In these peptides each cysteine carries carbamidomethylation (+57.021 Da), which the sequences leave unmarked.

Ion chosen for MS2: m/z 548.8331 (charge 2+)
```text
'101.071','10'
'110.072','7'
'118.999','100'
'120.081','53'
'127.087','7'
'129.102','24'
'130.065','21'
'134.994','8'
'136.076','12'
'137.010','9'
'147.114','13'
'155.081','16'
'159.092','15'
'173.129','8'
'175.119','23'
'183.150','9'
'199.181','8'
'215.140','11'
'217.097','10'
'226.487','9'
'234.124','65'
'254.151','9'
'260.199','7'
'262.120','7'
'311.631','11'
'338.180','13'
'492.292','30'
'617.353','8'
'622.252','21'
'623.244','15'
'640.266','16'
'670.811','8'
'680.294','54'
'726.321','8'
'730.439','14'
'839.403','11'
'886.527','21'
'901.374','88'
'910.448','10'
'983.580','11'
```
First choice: IPGVILDELK
Probability: 90%
PTMs: none | Precursor mass error: -2.1 ppm | Bonds covered: 6 of 9 | Observed mass: 1095.652 Da
Interpreted peaks: 147.114 -> y1 +K, 260.199 -> y2 +L, 617.353 -> y5 +LDE, 730.439 -> y6 +I, 886.527 -> y8 +GV, 983.580 -> y9 +P, 492.292 -> y9²⁺, 129.102 -> y1-H2O, 183.150 -> a2

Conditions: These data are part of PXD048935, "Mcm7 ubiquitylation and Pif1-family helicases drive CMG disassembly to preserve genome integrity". Sample source (organism): Saccharomyces cerevisiae. Sample conditions: strain: W303 background; material: cell extract immunoprecipitate; time: mid S-phase; extract: IgG immunoprecipitation, gel lane cut into 40 slices. Digestion of the proteins employed trypsin. The instrument was Orbitrap Exploris 480.